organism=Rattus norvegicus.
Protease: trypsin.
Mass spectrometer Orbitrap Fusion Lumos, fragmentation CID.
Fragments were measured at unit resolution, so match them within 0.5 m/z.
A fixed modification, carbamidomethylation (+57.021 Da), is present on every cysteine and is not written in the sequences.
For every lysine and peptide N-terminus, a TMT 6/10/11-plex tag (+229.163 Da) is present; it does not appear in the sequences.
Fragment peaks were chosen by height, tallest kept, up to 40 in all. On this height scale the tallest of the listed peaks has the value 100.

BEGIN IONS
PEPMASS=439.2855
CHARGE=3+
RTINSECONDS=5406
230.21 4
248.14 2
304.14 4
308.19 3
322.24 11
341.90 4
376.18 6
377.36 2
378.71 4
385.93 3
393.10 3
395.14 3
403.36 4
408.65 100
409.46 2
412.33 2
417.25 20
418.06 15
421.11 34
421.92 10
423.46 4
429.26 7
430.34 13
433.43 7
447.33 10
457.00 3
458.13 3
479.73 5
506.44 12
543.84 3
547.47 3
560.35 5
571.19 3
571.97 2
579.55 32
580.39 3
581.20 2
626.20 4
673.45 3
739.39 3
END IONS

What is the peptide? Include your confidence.
#1 RQEILAK (prob. 85%)
#2 RQELLAK (prob. 15%)
These differ only by I and L, which have the same mass.

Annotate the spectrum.
| m/z | ion |
|---|---|
| 430.34 | y2-NH3 |
| 322.24 | b3²⁺ |
| 447.33 | y2 |
| 429.26 | y2-H2O |
| 376.18 | y1 |
| 560.35 | y3 |
| 378.71 | b4²⁺ |
| 673.45 | y4 |

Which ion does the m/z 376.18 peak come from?
m/z 376.18 is y1: the last residue (K), charge 1+.